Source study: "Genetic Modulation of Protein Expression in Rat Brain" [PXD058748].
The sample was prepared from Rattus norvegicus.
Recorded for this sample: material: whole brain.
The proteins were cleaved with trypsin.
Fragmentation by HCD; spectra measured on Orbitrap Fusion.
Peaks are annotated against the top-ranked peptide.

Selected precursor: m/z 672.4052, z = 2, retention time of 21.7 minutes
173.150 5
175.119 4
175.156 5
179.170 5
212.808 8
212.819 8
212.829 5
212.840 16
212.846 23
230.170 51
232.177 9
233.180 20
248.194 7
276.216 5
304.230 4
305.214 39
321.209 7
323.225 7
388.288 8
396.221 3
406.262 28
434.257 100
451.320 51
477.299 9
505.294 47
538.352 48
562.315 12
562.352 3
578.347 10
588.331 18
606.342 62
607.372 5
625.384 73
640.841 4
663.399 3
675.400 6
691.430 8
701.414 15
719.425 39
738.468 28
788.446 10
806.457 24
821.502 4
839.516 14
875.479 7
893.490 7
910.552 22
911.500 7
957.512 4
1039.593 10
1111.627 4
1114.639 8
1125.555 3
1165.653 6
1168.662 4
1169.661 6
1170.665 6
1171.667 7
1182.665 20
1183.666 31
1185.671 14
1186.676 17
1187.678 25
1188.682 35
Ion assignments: 451.320 (y1+) | 538.352 (y2+) | 625.384 (y3+) | 738.468 (y4+) | 839.516 (y5+) | 910.552 (y6+) | 434.257 (b1+) | 505.294 (b2+) | 606.342 (b3+) | 719.425 (b4+) | 806.457 (b5+) | 893.490 (b6+) | 607.372 (y3-H2O+) | 821.502 (y5-H2O+) | 588.331 (b3-H2O+) | 701.414 (b4-H2O+) | 788.446 (b5-H2O+) | 875.479 (b6-H2O+) | 406.262 (a1+) | 477.299 (a2+) | 578.347 (a3+) | 691.430 (a4+) | 663.399 (parent-H2O++) | 305.214 (cleaved tag)
Peptide matches:
1. [TMTpro]-EATLSSK[TMTpro]: 0.98
Chemical formula: C46[13C]14H104N10[15N]4O19
Mass error: +0.4 ppm
Share of listed intensity explained: 61%
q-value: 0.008
Source protein: Adenylate cyclase type 9 (Adcy9, M0R5U4)
Residues: 1323-1329
Residues the ladder does not order: none